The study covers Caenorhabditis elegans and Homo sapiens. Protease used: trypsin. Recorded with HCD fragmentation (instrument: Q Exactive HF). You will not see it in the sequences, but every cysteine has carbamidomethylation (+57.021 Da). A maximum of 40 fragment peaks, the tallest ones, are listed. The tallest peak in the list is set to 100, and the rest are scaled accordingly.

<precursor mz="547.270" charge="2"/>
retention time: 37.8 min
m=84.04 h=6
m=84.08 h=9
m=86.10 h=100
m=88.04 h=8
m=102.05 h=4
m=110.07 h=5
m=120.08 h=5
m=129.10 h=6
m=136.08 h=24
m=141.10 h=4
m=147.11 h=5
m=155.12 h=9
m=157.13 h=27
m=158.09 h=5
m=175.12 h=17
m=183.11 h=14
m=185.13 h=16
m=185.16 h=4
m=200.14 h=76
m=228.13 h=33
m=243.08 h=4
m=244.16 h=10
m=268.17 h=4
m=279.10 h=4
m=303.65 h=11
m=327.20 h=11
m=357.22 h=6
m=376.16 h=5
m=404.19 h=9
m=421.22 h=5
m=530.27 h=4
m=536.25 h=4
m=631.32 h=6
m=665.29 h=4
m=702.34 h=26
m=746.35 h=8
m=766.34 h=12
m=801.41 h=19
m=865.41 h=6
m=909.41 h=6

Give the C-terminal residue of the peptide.
Lysine, written K.

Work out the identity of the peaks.
ion	m/z
y1	147.11
y2	244.16
y3	404.19
y5	631.32
y6	746.35
y7	909.41
b2	185.13
y1-H2O	129.10
a2	157.13
imm Q-NH3	84.04
imm K-NH3	84.08
imm L/I	86.10
imm D	88.04
imm Y	136.08

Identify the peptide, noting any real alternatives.
IAYDVQCPK
Estimated confidence: 99%